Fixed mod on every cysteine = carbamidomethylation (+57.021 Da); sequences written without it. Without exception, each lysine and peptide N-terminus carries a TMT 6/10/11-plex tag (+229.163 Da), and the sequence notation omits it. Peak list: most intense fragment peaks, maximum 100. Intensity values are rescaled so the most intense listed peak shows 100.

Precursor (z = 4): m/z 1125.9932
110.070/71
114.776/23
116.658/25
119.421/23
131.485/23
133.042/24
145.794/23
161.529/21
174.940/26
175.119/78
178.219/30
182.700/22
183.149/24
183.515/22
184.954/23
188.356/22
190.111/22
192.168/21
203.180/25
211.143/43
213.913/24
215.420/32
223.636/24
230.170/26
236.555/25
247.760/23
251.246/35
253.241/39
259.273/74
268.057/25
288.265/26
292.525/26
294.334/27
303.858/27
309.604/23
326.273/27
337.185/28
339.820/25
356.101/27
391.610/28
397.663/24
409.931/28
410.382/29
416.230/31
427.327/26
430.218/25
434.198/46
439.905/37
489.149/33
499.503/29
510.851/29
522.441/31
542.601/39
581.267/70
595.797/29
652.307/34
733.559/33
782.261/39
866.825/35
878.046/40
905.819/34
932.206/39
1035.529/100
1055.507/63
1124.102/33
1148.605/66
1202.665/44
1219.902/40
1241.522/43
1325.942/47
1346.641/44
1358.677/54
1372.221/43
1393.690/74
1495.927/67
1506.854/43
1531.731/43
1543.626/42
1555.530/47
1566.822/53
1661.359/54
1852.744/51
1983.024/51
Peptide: EGVMEFLLMNHPLDCPICDQGGECDLQDQSMAFGSDR, 90%
Mods: only the fixed ones; Formula: C184[13C]4H291N50[15N]O65S6; Calculated mass: 4499.9462 Da; Error: -0.6 ppm; Bonds covered: 9 of 36; Order not shown by the fragments: E1-G2, V3-L7, M9-N10, H11-L26, Q27-M31, G34-D36
Ions assigned:
175.119  y1
434.198  y4
581.267  y5
652.307  y6
1241.522  y11
416.230  b2
1035.529  b7
1148.605  b8
1393.690  b10
110.070  imm(H)
133.042  imm(C(cam))
230.170  cleaved tag

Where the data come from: Taxon: Mytilus galloprovincialis. Experimental condition: material: oocytes; multiplexed conditions: seawater control, DMSO 1.5 M, ethylene glycol 1.5 M, each cryoprotectant with flash freezing or monitored slow freezing; fraction: 6. The peptides result from digestion with trypsin. Instrument for these spectra: LTQ Orbitrap Elite.